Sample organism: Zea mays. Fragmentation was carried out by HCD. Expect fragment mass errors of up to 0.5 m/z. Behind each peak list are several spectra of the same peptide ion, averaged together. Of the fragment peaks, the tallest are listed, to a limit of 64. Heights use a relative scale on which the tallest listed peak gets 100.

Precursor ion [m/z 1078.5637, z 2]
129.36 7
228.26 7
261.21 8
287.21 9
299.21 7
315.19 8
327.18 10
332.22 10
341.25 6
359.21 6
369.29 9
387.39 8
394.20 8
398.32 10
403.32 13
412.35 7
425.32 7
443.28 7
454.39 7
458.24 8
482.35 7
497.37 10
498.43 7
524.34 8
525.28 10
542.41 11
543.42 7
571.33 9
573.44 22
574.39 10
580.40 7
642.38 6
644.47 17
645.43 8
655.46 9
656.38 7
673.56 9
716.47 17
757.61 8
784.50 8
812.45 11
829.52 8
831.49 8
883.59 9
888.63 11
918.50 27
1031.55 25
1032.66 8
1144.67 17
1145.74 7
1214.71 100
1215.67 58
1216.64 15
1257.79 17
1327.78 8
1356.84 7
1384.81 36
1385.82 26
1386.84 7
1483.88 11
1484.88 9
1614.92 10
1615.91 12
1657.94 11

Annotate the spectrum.
- 261.21: y3 +GGK
- 332.22: y4 +A
- 403.32: y5 +A
- 573.44: y7 +GL
- 644.47: y8 +A
- 757.61: y9 +L
- 888.63: y10 +M
- 1214.71: y13 +PND
- 1327.78: y14 +I
- 1384.81: y15 +G
- 1483.88: y16 +V
- 1614.92: y17 +M
- 315.19: b4
- 443.28: b5 +Q
- 542.41: b6 +V
- 673.56: b7 +M
- 829.52: b9 +VG
- 425.32: b5-H2O
- 524.34: b6-H2O
- 525.28: b6-NH3
- 812.45: b9-NH3
- 287.21: a4
- 655.46: b7-H2O or y14-H2O++
- 574.39: y7 isotope
- 1215.67: y13 isotope
- 1385.82: y15 isotope
- 1484.88: y16 isotope
- 1615.91: y17 isotope

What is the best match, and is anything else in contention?
GSGLQVMVGIPNDMLAGLAAGGK
Confidence in the match: 99%

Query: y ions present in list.
y3, y4, y5, y7, y8, y9, y10, y13, y14, y15, y16 and y17.

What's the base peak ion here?
m/z 1214.71 is identified as y13, representing the last 13 residues (PNDMLAGLAAGGK), charge 1+.